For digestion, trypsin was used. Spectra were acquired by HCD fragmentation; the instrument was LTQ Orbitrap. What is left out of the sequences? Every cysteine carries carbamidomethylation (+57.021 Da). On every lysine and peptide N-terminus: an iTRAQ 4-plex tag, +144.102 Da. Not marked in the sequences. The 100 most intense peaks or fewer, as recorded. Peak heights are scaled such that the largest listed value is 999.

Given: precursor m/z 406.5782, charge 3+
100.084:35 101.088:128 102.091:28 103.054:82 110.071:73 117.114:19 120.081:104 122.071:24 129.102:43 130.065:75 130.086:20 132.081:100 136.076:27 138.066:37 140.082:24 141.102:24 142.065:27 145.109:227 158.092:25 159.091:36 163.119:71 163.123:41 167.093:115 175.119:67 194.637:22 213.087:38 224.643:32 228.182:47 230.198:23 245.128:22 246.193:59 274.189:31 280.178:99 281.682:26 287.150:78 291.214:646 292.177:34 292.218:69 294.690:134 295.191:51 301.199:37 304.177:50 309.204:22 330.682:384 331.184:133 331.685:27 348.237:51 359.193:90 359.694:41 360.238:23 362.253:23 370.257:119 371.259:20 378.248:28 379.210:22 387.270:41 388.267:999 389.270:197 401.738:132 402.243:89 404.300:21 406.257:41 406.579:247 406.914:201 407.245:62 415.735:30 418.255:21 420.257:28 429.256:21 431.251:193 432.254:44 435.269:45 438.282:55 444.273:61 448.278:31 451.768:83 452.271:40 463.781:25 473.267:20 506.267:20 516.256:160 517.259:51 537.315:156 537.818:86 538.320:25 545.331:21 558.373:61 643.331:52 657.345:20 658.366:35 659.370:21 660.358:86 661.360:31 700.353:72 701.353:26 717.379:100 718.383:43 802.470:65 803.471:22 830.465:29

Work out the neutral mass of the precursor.
Evaluating 3 × (m/z − 1.00728) gives 1216.713 Da.

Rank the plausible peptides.
FRPDGLPK
Confidence: 99%

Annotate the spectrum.
- 291.21: y1
- 388.27: y2
- 194.64: y2++
- 558.37: y4
- 463.78: y7++
- 292.18: b1
- 448.28: b2
- 224.64: b2++
- 545.33: b3
- 660.36: b4
- 330.68: b4++
- 717.38: b5
- 359.19: b5++
- 830.47: b6
- 415.74: b6++
- 274.19: y1-NH3
- 370.26: y2-H2O
- 431.25: b2-NH3
- 643.33: b4-NH3
- 700.35: b5-NH3
- 802.47: a6
- 406.58: precursor+++
- 213.09: int PD
- 120.08: Imm-F
- 145.11: tag ion
- 117.11: tag reporter
- 292.22: y1 13C
- 331.18: b4++ 13C
- 331.69: b4++ 13C2
- 359.69: b5++ 13C
- 371.26: y2-H2O 13C
- 389.27: y2 13C
- 406.91: precursor+++ 13C
- 407.25: precursor+++ 13C2
- 432.25: b2-NH3 13C
- 661.36: b4 13C
- 701.35: b5-NH3 13C
- 718.38: b5 13C
- 803.47: a6 13C

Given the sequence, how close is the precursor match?
The expected m/z is 406.5797, making the error -3.6 ppm.

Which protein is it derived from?
Serum amyloid A-4 protein (SAA4, P35542), residues 121 to 128.

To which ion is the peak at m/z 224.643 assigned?
m/z 224.643: b2++, the first 2 residues (FR), charge 2+.

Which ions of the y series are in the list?
y1, y2, y4 and y7.